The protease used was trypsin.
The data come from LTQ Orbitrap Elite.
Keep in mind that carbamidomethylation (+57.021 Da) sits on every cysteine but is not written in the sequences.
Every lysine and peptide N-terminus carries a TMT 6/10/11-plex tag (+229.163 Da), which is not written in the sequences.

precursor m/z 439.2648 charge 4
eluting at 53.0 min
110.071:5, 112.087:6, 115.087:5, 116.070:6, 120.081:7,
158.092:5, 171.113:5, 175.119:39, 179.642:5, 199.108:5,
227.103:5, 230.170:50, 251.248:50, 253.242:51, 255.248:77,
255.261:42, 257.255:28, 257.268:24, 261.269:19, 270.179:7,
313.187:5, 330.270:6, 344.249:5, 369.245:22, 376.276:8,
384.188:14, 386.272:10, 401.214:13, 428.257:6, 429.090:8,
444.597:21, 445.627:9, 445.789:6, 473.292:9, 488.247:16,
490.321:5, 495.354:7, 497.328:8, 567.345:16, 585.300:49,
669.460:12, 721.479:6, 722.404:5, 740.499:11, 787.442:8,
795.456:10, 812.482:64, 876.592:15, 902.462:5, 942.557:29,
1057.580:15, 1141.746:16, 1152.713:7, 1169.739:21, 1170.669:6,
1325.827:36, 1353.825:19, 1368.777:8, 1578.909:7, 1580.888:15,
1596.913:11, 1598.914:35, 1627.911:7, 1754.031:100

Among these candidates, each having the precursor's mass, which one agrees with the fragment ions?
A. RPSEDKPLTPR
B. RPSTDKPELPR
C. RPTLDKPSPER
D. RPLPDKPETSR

Option C.

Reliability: very high
Annotation: 175.119 y1 +R | 401.214 y3 +PE | 488.247 y4 +S | 585.300 y5 +P | 942.557 y6 +K | 1057.580 y7 +D | 1170.669 y8 +L | 1368.777 y10 +PT | 386.272 b1 +R | 812.482 b5 | 1169.739 b6 +K | 1353.825 b8 +PS | 158.092 y1-NH3 | 384.188 y3-NH3 | 567.345 b3-NH3 | 795.456 b5-NH3 | 1152.713 b6-NH3 | 1141.746 a6 | 1325.827 a8 | 1754.031 precursor | 112.087 immonium R-NH3 | 230.170 whole tag